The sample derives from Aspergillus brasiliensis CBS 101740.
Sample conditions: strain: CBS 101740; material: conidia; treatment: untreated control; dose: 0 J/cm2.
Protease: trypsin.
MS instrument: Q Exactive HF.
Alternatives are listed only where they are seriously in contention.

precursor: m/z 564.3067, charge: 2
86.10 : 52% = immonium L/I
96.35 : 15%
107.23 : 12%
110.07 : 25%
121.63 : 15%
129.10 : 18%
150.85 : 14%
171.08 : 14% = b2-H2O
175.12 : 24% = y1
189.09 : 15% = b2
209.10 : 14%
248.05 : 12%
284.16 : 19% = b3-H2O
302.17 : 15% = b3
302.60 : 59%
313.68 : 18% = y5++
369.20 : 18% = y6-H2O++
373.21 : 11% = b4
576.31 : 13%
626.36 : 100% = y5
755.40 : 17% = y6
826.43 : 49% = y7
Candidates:
1. TSIAEPPKER, 0.99
PTMs: none
Chemical formula: C48H82N14O17
Calculated monoisotopic mass: 1126.5982 Da
Error: +0.5 ppm
Matched intensity: 64%
Bonds covered: 5 of 9
Protein: RRM domain-containing protein (ASPBRDRAFT_59357, A0A1L9U5H6)
Residues: 151-160
Observed mass: 1126.599 Da
Residues whose order the peaks leave open: T1-S2, P6-E9